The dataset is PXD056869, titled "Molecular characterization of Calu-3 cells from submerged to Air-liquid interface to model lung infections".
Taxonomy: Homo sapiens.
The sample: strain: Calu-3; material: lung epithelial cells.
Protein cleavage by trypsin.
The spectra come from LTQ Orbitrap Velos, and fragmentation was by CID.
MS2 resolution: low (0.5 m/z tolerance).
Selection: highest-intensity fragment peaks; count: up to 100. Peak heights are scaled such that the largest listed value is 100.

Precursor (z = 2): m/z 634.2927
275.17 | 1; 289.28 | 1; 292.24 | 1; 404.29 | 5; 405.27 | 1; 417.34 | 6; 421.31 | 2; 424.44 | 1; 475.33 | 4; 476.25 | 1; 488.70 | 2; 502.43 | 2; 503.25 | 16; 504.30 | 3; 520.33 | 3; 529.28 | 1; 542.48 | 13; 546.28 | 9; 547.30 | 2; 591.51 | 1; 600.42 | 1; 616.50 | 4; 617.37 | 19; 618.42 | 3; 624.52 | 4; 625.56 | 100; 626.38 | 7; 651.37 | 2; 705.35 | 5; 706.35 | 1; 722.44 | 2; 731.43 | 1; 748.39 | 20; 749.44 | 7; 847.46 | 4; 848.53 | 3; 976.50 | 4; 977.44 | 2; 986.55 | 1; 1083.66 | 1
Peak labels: 289.28 -> y2 | 404.29 -> b3-NH3 | 405.27 -> b3-NH3 iso1 | 417.34 -> y3 | 421.31 -> b3 | 503.25 -> b4-NH3 | 504.30 -> b4-NH3 iso1 | 520.33 -> b4 | 546.28 -> y4 | 547.30 -> y4 iso1 | 617.37 -> y5 | 618.42 -> y5 iso1 | 625.56 -> precursor-H2O++ | 651.37 -> b5 | 705.35 -> b6-NH3 | 706.35 -> b6-NH3 iso1 | 748.39 -> y6 | 749.44 -> y6 iso1 | 847.46 -> y7 | 848.53 -> y7 iso1 | 976.50 -> y8 | 977.44 -> y8 iso1
Best match: QYEVMAEQNR
Certainty: 99%
Runners-up: none in contention
Chemical formula: C52H82N16O19S
Calculated mass: 1266.5663 Da
Mass error: +3.6 ppm
Backbone bonds with an ion: 7 of 9
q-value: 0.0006
Taxon: Homo sapiens
Neutral mass: 1266.571 Da